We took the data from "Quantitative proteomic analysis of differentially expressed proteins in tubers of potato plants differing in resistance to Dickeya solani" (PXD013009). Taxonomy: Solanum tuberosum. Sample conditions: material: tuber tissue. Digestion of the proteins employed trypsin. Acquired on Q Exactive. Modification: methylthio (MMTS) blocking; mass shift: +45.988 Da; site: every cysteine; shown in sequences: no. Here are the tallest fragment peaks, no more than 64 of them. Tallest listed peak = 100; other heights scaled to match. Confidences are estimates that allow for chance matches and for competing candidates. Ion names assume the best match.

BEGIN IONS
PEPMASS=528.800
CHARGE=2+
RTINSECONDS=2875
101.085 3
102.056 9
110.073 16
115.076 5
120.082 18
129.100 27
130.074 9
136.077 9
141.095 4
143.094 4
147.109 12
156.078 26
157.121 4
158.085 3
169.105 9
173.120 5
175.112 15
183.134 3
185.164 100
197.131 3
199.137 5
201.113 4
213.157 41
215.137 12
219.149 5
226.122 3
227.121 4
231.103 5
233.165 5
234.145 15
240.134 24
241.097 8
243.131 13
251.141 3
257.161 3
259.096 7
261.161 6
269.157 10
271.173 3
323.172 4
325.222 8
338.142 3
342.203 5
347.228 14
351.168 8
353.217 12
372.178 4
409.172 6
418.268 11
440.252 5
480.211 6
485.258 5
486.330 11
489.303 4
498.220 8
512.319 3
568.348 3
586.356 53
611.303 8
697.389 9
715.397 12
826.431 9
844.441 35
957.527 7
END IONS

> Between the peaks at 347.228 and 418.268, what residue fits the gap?
A gap of 71.040 fits alanine (A), residue mass 71.037.

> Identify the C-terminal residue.
K, lysine.

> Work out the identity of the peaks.
102.056 imm. E, 185.164 a2+, 213.157 b2+, 234.145 y2+, 240.134 int. PAA, 342.203 b3+, 347.228 y3+, 353.217 int. PAAL, 372.178 int. LEE, 418.268 y4+, 440.252 int. PAALS, 489.303 y5+, 568.348 y6-H2O+, 586.356 y6+, 697.389 y7-H2O+, 715.397 y7+, 826.431 y8-H2O+, 844.441 y8+, 957.527 y9+

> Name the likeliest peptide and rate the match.
VLEEPAALSK
Probability: 0.99
Other contenders: none